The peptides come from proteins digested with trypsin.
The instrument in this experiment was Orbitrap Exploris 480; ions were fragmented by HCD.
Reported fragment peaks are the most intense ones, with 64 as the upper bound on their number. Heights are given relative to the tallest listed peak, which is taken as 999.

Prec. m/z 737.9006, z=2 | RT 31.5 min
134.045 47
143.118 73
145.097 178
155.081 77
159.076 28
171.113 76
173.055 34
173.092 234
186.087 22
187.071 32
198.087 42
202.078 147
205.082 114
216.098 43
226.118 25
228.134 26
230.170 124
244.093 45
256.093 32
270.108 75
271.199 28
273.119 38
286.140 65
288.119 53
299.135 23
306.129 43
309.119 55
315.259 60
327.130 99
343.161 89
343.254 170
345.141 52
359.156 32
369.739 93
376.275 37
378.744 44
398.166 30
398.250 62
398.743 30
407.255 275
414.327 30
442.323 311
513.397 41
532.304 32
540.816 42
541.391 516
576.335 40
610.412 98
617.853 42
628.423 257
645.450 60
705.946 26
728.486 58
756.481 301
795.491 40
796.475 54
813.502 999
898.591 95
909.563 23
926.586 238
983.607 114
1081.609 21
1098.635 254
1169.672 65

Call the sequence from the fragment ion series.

The precursor m/z of 737.9006 at charge 2+ translates to a neutral mass of 1473.787 Da.

Series: y; read from: C-terminus; start: water plus a proton (19.018):
y1 134.045: +115.027 = D
y2 205.082: +71.037 = A
y3 306.129: +101.047 = T
Going from the last y ion to the whole peptide (MH+): 1168.66 = a gap (residues unknown)

b series, read from the N-terminus, beginning at a proton (1.007):
b1 343.254: +342.247 = L/I with the terminal +229.16
b2 442.323: +99.069 = V
b3 541.391: +99.068 = V
b4 628.423: +87.032 = S
b5 756.481: +128.058 = Q
b6 813.502: +57.021 = G
b7 926.586: +113.084 = L/I
b8 983.607: +57.021 = G
b9 1098.635: +115.028 = D
b10 1169.672: +71.037 = A
Gap between the last b ion and the whole peptide (MH+, less water): 287.11 = a gap that may be T + W (this step gives no order)

The matching peptide is [TMT6plex]-IVVSQGLGDATAD; 1473.788 Da is its calculated mass. Caveat: nothing in these steps tells L from I.

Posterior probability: 99%
Peak identities:
mz,ion
813.502,b6
541.391,b3
442.323,b2
756.481,b5
628.423,b4
1098.635,b9
926.586,b7
173.092,int AT
145.097,int AT-CO
343.254,b1
230.170,tag ion
983.607,b8
205.082,y2
610.412,b4-H2O
898.591,a7
343.161,int GLGD
155.081,int AT-H2O
171.113,int GL
143.118,int GL-CO
286.140,int LGD
1169.672,b10
315.259,a1
728.486,a5
796.475,b6-NH3
288.119,y3-H2O
345.141,int GDAT
134.045,y1
244.093,int GDA
306.129,y3
216.098,int SQ
198.087,int SQ-H2O
513.397,a3
795.491,b6-H2O
273.119,int SQG
173.055,int GD
359.156,y4-H2O
187.071,y2-H2O
414.327,a2
228.134,int GLG
909.563,b7-NH3
186.087,int QG
1081.609,b9-NH3